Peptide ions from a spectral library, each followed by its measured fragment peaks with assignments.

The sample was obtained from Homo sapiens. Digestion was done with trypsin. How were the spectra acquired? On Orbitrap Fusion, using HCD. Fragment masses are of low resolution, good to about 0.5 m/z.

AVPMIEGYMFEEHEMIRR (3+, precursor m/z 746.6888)
136.14	4	imm Y
143.16	21	a2
153.14	21	b2-H2O
171.21	7	b2
175.15	9	y1
187.20	3	?
201.18	36	?
202.16	4	?
217.20	4	?
229.13	35	?
230.14	5	?
235.25	6	?
342.25	8	?
343.31	2	?
353.33	2	?
379.32	3	?
385.24	3	?
388.29	3	?
421.50	3	y6++
444.35	2	y3
461.40	1	?
471.36	4	?
485.59	3	?
486.38	1	?
536.55	1	?
545.50	7	?
558.39	1	?
575.39	2	y4
624.04	3	y9++
663.44	1	?
674.36	2	?
684.40	3	?
690.08	32	?
690.88	18	?
705.43	12	?
706.44	5	?
757.30	4	?
771.09	7	y11++
799.65	41	y12++
800.53	16	?
841.54	3	y6
855.14	8	?
856.13	4	?
864.12	58	y13++
865.01	22	?
911.86	3	?
920.71	100	y14++
921.47	31	?
922.12	11	?
986.20	43	y15++
987.07	29	?
1026.04	4	?
1034.75	56	y16++
1035.60	31	?
1037.47	3	?
1089.59	15	?
1090.55	9	?
1150.59	1	?
1247.57	1	?
ID confidence: secure